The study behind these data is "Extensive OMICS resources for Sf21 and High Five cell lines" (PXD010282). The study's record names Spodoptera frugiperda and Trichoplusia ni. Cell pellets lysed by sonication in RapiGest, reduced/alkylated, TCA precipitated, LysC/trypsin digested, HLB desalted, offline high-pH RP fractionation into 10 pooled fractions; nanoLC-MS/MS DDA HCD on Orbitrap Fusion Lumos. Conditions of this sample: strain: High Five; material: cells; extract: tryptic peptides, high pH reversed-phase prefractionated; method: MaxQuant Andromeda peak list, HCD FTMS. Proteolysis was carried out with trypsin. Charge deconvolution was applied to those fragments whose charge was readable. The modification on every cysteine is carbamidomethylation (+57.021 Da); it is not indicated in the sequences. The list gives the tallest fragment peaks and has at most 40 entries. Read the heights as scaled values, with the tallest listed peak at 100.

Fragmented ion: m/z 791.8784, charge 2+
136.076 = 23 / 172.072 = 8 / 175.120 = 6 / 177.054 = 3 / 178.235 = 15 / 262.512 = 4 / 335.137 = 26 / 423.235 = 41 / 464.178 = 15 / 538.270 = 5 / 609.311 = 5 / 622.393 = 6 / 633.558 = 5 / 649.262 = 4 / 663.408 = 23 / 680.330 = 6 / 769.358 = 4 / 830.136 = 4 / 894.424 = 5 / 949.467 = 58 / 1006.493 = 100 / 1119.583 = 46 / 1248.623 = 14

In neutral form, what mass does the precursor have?
1581.742 Da, where the mass equals 2 times (m/z − 1.00728).

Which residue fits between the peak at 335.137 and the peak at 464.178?
With a residue mass of 129.043, glutamate (E) matches the gap of 129.041.

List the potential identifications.
  NGYELGPTAAAN(deam)FTR (very high, 99%)

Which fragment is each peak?
175.120 -> y_1; 423.235 -> y_3; 538.270 -> y_4; 609.311 -> y_5; 680.330 -> y_6; 949.467 -> y_9; 1006.493 -> y_10; 1119.583 -> y_11; 1248.623 -> y_12; 172.072 -> b_2; 335.137 -> b_3; 464.178 -> b_4; 136.076 -> immonium Y

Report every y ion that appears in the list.
y1, y3, y4, y5, y6, y9, y10, y11 and y12.

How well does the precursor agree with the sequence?
Using the theoretical m/z of 791.8784, one obtains an error of -0.1 ppm.

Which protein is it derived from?
Proteasome subunit beta (LOC118281880, A0A2H1VJ26, Spodoptera frugiperda), residues 76 to 90; it is shared, with other genes numbering 1.

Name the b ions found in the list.
b2, b3 and b4.